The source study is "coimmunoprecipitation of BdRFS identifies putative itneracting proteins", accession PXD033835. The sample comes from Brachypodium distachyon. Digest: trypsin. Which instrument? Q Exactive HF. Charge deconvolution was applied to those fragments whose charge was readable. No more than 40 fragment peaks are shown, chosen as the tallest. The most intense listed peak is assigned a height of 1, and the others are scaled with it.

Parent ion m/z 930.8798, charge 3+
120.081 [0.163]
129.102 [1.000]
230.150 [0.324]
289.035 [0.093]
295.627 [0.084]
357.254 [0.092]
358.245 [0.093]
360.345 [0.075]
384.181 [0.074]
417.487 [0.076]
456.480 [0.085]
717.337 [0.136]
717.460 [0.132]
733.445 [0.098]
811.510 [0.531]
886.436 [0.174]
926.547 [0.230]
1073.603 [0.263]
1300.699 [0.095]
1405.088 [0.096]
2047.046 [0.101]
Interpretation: TKKPLSVELGPGILGNIFDGIQRPLK, probability 60% or none of these, probability 40%
Measured neutral mass: 2789.618 Da
Assigned peaks: 129.102: y1-H2O, 811.510: y7, 230.150: b2, 1073.603: y9, 926.547: y8, 120.081: imm F, 358.245: b3, 357.254: y3